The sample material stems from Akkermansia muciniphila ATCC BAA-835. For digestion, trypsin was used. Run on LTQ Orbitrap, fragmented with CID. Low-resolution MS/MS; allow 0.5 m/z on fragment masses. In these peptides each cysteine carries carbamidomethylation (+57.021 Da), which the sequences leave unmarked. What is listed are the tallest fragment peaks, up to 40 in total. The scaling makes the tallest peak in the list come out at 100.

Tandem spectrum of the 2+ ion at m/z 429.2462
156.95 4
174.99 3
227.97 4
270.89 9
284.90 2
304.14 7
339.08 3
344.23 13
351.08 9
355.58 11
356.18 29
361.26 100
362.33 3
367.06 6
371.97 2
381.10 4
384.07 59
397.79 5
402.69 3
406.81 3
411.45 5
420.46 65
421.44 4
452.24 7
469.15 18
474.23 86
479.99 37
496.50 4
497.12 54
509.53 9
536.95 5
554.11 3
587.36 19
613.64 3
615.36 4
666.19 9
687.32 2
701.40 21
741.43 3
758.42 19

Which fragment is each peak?
y1 +R 174.99
y2 +E 304.14
y3 +G 361.26
y4 +I 474.23
y5 +L 587.36
y6 +N 701.40
y6++ 351.08
y7 +G 758.42
b4 384.07
y3-NH3 344.23
y7-NH3 741.43
a4 356.18
precursor-H2O++ 420.46
y3 13C 362.33

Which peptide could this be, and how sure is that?
VGNLIGER
Assignment confidence: very strong
Also possible: none close